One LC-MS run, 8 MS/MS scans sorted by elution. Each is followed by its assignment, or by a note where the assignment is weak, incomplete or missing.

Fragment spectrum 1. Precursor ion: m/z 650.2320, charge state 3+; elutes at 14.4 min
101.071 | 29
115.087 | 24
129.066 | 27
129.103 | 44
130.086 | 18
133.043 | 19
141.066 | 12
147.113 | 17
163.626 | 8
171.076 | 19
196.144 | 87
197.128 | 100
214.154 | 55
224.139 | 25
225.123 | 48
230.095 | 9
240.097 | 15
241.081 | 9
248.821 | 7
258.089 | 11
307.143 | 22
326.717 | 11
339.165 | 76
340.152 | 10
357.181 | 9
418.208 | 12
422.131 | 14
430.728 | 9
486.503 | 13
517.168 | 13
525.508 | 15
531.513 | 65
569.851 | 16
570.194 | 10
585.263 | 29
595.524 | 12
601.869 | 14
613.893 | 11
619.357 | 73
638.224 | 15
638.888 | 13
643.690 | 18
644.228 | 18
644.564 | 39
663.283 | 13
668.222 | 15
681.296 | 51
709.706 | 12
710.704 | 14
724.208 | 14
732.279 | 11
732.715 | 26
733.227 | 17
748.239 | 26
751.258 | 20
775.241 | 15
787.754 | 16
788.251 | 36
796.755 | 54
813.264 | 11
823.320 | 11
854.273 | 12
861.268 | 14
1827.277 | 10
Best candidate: QLDPC[Carbamidomethyl]SGNTDC[Carbamidomethyl]GNGQC[Carbamidomethyl]K, carrying a calcium ion in place of two protons (+37.947 Da) at an undetermined site (0.90)
Peak labels:
* 101.071 = a1
* 129.103 = y1-H2O
* 130.086 = y1-NH3
* 133.043 = immonium C(cam)
* 147.113 = y1
* 214.154 = a2
* 224.139 = b2-H2O
* 225.123 = b2-NH3
* 307.143 = y2
* 339.165 = b3-H2O
* 340.152 = b3-NH3
* 357.181 = b3
* 531.513 = y14^3
* 569.851 = y15^3
* 644.228 = precursor-H2O^3
* 644.564 = precursor-NH3^3
* 663.283 = y6
* 668.222 = y12^2
* 748.239 = y13^2
* 787.754 = y14-H2O^2
* 788.251 = y14-NH3^2
* 796.755 = y14^2
* 823.320 = y7
* 854.273 = y15^2

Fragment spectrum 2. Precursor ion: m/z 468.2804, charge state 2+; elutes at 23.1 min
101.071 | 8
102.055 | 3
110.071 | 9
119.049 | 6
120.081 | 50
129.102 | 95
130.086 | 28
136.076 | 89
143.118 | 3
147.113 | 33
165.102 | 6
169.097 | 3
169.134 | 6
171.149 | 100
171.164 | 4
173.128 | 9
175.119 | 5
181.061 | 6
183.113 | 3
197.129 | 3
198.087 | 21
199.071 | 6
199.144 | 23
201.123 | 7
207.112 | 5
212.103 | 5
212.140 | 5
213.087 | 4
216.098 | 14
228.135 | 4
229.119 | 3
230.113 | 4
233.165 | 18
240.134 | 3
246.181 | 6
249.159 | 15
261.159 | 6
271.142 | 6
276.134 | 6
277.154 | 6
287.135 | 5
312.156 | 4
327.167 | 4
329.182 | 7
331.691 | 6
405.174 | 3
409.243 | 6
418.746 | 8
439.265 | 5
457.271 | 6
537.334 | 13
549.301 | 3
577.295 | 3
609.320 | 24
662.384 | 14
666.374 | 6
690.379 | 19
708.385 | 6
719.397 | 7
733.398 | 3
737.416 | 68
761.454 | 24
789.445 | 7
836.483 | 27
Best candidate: VVAEGVLVK, carrying a sodium ion in place of a proton (+21.982 Da) at an undetermined site (0.90)
Peak labels:
* 129.102 = y1-H2O
* 130.086 = y1-NH3
* 147.113 = y1
* 171.149 = a2
* 199.144 = b2
* 246.181 = y2
* 418.746 = y8^2
* 549.301 = a6
* 577.295 = b6
* 662.384 = a7
* 666.374 = y6
* 690.379 = b7
* 737.416 = y7
* 761.454 = a8
* 789.445 = b8
* 836.483 = y8

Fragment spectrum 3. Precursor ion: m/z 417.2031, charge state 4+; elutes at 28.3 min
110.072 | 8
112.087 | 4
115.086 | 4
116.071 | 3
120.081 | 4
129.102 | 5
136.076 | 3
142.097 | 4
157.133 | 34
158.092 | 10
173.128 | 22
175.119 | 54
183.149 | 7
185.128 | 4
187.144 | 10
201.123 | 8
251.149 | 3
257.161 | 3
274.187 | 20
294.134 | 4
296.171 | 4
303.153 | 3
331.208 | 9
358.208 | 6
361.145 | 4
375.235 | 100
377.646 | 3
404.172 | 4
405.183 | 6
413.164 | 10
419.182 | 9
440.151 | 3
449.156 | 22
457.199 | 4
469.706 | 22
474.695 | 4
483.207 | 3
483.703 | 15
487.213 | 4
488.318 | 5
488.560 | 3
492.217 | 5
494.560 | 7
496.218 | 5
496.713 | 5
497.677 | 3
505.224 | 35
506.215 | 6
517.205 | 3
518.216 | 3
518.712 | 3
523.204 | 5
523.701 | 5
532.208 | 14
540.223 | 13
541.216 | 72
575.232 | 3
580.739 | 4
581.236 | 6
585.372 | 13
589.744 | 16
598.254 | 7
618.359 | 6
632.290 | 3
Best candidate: unidentified

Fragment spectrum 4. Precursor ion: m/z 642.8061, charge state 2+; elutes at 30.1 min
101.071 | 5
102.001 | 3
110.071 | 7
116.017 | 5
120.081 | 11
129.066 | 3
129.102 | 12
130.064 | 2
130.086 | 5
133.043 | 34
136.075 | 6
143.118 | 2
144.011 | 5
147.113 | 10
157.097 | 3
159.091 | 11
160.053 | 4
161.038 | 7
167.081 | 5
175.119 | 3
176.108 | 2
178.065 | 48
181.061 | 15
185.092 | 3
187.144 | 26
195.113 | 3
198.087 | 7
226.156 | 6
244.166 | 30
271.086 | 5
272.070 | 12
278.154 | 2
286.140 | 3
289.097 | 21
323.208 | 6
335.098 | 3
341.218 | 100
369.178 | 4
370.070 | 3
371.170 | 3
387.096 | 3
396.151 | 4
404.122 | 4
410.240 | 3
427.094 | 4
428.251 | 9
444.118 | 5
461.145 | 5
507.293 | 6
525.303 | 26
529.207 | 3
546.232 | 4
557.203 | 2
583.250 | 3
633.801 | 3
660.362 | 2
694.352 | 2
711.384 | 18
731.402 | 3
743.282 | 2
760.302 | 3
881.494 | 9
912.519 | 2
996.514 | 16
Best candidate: C[Carbamidomethyl]QN[Deamidated]GIWPSPPK (0.99)
Peak labels:
* 101.071 = immonium Q
* 129.102 = y1-H2O
* 130.086 = y1-NH3
* 133.043 = a1
* 147.113 = y1
* 157.097 = internal PS-CO
* 159.091 = immonium W
* 167.081 = internal PS-H2O
* 185.092 = internal PS
* 195.113 = internal PP
* 226.156 = y2-H2O
* 244.166 = y2
* 271.086 = b2-H2O
* 272.070 = b2-NH3
* 286.140 = internal N[Deamidated]GI
* 289.097 = b2
* 323.208 = y3-H2O
* 341.218 = y3
* 371.170 = internal WPS
* 387.096 = b3-NH3
* 404.122 = b3
* 410.240 = y4-H2O
* 428.251 = y4
* 444.118 = b4-NH3
* 461.145 = b4
* 507.293 = y5-H2O
* 525.303 = y5
* 557.203 = b5-NH3
* 633.801 = precursor-H2O^2
* 694.352 = y6-NH3
* 711.384 = y6
* 743.282 = b6-NH3
* 760.302 = b6
* 881.494 = y8
* 996.514 = y9

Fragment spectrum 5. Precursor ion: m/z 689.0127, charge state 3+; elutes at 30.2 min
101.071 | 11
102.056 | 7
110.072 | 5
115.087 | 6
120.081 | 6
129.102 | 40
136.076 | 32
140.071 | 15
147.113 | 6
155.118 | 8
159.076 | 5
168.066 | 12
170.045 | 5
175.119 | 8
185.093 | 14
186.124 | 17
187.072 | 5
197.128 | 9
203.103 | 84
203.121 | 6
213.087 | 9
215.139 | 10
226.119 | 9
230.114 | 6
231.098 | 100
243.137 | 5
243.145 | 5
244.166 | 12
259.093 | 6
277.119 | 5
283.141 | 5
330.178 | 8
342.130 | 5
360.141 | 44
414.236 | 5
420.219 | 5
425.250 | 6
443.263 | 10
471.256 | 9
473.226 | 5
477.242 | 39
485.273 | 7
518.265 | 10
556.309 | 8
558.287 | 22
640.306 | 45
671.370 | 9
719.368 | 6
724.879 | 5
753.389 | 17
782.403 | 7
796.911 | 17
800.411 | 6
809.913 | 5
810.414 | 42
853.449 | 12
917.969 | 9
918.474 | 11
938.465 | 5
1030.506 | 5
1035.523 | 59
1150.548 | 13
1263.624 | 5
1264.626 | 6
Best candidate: TEELSGGKLDPQGLYGSASR (0.75); else something unlisted (0.25)
Peak labels:
* 101.071 = immonium Q
* 102.056 = immonium E
* 136.076 = immonium Y
* 159.076 = internal SA
* 175.119 = y1
* 186.124 = internal GK
* 203.103 = a2
* 213.087 = b2-H2O
* 226.119 = internal PQ
* 231.098 = b2
* 243.145 = internal GGK
* 259.093 = internal EE
* 283.141 = internal PQG
* 330.178 = internal SGGK
* 342.130 = b3-H2O
* 360.141 = b3
* 414.236 = internal GKLD
* 420.219 = y4
* 473.226 = b4
* 477.242 = y5
* 518.265 = y10^2
* 640.306 = y6
* 724.879 = y14^2
* 753.389 = y7
* 796.911 = y16^2
* 810.414 = y8
* 853.449 = y17^2
* 917.969 = y18^2
* 918.474 = y18^2 isotope
* 938.465 = y9
* 1030.506 = b10
* 1035.523 = y10
* 1150.548 = y11
* 1263.624 = y12
* 1264.626 = y12 isotope

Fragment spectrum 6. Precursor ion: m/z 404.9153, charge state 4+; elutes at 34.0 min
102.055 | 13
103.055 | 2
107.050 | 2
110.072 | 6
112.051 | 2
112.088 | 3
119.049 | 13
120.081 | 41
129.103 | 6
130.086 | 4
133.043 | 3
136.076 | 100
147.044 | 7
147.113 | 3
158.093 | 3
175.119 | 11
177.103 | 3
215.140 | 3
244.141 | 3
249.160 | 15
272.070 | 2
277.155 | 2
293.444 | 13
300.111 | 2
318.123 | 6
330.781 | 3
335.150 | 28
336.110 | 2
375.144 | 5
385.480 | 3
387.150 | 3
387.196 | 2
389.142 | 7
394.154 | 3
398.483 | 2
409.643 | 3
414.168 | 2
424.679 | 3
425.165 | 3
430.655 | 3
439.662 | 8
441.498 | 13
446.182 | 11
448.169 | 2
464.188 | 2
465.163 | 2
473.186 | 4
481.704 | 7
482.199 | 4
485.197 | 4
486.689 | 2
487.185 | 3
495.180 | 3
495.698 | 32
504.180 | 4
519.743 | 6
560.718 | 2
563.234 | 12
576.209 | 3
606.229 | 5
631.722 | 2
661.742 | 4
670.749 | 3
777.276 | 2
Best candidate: YIEGFEVNYEC[Carbamidomethyl]R, carrying a calcium ion in place of two protons (+37.947 Da) at an undetermined site (0.90)
Peak labels:
* 102.055 = immonium E
* 112.088 = immonium R-NH3
* 120.081 = immonium F
* 133.043 = immonium C(cam)
* 136.076 = immonium Y
* 158.093 = y1-NH3
* 175.119 = y1
* 249.160 = a2
* 277.155 = b2
* 318.123 = y2-NH3
* 335.150 = y2
* 446.182 = y3-H2O
* 464.188 = y3
* 495.180 = y7-H2O^2
* 504.180 = y7^2
* 606.229 = y9^2
* 661.742 = y10-H2O^2
* 670.749 = y10^2
* 777.276 = b6

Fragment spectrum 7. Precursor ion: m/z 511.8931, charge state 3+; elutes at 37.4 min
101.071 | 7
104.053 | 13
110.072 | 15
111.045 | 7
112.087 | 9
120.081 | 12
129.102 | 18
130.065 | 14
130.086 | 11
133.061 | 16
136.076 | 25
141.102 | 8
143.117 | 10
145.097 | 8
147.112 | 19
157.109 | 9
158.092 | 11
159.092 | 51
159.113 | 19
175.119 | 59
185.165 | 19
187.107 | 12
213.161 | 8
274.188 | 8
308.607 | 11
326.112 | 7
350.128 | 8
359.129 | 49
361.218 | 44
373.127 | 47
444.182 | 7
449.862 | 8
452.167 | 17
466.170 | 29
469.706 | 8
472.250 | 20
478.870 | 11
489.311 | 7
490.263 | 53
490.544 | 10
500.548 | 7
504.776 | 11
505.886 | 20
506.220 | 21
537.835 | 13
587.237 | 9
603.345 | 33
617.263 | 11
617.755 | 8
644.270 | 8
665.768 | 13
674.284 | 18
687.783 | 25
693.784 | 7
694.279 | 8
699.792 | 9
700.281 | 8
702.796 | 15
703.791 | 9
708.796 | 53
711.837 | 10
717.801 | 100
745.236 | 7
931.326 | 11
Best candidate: VSNYNEWIESVR, carrying a calcium ion in place of two protons (+37.947 Da) at an undetermined site (0.90)
Peak labels:
* 112.087 = immonium R-NH3
* 136.076 = immonium Y
* 157.109 = y1-H2O
* 158.092 = y1-NH3
* 159.092 = immonium W
* 159.113 = a2
* 175.119 = y1
* 187.107 = b2
* 274.188 = y2
* 361.218 = y3
* 449.862 = y10^3
* 469.706 = y7-H2O^2
* 472.250 = y4-H2O
* 478.870 = y11^3
* 490.263 = y4
* 505.886 = precursor-H2O^3
* 506.220 = precursor-NH3^3
* 603.345 = y5
* 617.263 = y9^2
* 665.768 = y10-NH3^2
* 674.284 = y10^2
* 708.796 = y11-H2O^2
* 717.801 = y11^2
* 931.326 = b7

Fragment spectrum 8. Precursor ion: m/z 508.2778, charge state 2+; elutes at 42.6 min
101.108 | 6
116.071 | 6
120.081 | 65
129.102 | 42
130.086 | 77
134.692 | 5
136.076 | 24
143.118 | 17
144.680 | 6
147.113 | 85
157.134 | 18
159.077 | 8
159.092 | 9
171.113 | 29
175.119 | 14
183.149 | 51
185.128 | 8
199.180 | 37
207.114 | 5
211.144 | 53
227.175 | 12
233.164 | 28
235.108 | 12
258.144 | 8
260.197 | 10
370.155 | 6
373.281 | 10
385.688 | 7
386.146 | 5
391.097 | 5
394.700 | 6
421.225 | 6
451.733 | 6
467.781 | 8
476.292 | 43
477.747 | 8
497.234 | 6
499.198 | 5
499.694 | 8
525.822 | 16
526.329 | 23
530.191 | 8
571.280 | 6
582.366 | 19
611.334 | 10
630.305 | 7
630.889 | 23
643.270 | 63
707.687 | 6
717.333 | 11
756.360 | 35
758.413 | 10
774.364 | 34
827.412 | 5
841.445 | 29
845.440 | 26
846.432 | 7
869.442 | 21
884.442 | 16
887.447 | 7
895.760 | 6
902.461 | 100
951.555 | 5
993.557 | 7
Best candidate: LGSFTDLLK, carrying a sodium ion in place of a proton (+21.982 Da) at an undetermined site (0.90)
Peak labels:
* 101.108 = immonium K
* 120.081 = immonium F
* 129.102 = y1-H2O
* 130.086 = y1-NH3
* 143.118 = a2
* 147.113 = y1
* 171.113 = b2
* 199.180 = internal LL-CO
* 207.114 = internal SF-CO
* 227.175 = internal LL
* 235.108 = internal SF
* 258.144 = b3
* 260.197 = y2
* 373.281 = y3
* 451.733 = y8^2
* 611.334 = y5
* 643.270 = b6
* 756.360 = b7
* 758.413 = y6
* 841.445 = a8
* 845.440 = y7
* 869.442 = b8
* 884.442 = y8-H2O
* 902.461 = y8

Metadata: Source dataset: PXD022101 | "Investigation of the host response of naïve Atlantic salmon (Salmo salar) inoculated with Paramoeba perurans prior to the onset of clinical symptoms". Sample: Salmo salar. The protease here was trypsin. The instrument was Q Exactive, and the fragmentation method was HCD.